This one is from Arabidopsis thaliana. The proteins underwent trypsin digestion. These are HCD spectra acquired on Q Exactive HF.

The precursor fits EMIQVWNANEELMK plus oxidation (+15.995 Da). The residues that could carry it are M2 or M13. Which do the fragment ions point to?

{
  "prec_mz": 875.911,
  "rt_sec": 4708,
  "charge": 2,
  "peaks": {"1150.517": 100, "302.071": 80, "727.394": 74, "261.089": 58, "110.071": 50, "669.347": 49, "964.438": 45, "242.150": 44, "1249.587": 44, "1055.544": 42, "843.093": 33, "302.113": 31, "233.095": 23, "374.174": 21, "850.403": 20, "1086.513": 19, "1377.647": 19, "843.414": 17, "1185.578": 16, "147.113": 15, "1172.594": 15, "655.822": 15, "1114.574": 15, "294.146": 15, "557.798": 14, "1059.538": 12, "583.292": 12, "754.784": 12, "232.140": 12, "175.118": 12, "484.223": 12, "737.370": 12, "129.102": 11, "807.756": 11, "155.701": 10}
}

Site = M13; peptide = EMIQVWNANEELM[Oxidation]K. The fragment evidence, b2 at 261.089, y8 at 964.438 and y9 at 1150.517, agrees with M13 but not with M2.

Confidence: almost certain
Peak identities: 129.102: y1-H2O, 147.113: y1, 233.095: a2, 242.150: internal IQ, 261.089: b2, 294.146: y2, 374.174: b3, 484.223: b4-H2O, 583.292: b5-H2O, 850.403: y7, 964.438: y8, 1086.513: b9, 1150.517: y9, 1249.587: y10, 1377.647: y11